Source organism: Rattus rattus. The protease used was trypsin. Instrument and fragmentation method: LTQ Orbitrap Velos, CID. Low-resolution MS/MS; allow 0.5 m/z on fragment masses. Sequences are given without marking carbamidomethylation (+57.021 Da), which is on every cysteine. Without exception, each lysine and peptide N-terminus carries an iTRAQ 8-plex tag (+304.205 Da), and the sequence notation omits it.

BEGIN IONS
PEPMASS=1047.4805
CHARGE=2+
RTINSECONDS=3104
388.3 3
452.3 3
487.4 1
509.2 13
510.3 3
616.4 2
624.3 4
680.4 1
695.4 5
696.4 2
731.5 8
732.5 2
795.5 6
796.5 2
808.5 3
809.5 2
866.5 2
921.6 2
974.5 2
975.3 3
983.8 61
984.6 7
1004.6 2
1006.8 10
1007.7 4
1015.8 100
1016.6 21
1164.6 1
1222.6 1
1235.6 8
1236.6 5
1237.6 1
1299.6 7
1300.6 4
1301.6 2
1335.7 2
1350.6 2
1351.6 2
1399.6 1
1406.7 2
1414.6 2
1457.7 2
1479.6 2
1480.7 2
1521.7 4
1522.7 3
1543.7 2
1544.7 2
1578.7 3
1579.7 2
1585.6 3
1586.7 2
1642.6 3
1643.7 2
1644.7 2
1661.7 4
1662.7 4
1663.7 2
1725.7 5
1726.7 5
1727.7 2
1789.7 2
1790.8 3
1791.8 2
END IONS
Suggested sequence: M[Oxidation]VEDACM[Oxidation]LLADYNGR (90%)
Theoretical neutral mass: 2092.9535 Da
Bond coverage: 7 of 14
From protein: Regulation of nuclear pre-mRNA domain-containing protein 1A (RGD1307374_predicted, A6J2K6)
Residues: 320-334
Precursor neutral mass: 2092.946 Da
Order not fixed by the main ion series: V2-E3, A5-L8, Y12-R15
Peak labels: 452.3 -> b1, 509.2 -> y4, 510.3 -> y4 iso1, 624.3 -> y5, 680.4 -> b3, 695.4 -> y6, 696.4 -> y6 iso1, 795.5 -> b4, 796.5 -> b4 iso1, 808.5 -> y7, 809.5 -> y7 iso1, 1299.6 -> y11, 1300.6 -> y11 iso1, 1414.6 -> y12, 1585.6 -> b11, 1586.7 -> b11 iso1, 1642.6 -> y14, 1643.7 -> y14 iso1